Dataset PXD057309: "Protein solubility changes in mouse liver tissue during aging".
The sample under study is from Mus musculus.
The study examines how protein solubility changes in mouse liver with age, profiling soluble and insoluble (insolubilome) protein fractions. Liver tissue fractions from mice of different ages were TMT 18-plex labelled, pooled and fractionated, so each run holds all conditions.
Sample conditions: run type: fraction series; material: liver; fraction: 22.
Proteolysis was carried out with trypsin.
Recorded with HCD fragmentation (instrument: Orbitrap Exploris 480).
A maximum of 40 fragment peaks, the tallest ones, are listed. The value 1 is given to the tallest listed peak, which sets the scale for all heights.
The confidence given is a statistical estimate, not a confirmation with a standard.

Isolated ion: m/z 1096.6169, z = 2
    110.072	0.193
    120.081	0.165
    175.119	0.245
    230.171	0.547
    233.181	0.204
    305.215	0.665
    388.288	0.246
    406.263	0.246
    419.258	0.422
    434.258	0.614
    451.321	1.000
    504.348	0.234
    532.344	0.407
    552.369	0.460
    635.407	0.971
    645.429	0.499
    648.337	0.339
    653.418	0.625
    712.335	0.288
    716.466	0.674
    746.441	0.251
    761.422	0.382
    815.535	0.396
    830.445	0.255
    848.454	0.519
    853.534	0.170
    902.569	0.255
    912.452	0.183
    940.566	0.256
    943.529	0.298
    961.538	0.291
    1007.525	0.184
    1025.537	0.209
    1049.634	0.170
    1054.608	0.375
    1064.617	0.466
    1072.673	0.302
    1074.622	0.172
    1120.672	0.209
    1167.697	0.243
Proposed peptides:
- [TMTpro]-EMM[Oxidation]LSIINSSITTK[TMTpro] | likely, 80%
- [TMTpro]-EM[Oxidation]MLSIINSSITTK[TMTpro] | long shot, 20%
Too few site-determining ions to place the modification firmly.
Protein match: T-complex protein 1 subunit gamma (Cct3, P80318); Protein positions: 150-163
Peaks accounted for (best match): intact tag at 305.215; a1 at 406.263; b1 at 434.258; y1 at 451.321; y2 at 552.369; y3-H2O at 635.407; b3-CH4SO at 648.337; y3 at 653.418; b3 at 712.335; b4-CH4SO at 761.422; b5-CH4SO at 848.454; y5 at 853.534; b5 at 912.452; y6 at 940.566; b6-CH4SO at 961.538; b6-H2O at 1007.525; b6 at 1025.537; y7 at 1054.608; precursor-CH4SO++ at 1064.617; b7-CH4SO at 1074.622; y8 at 1167.697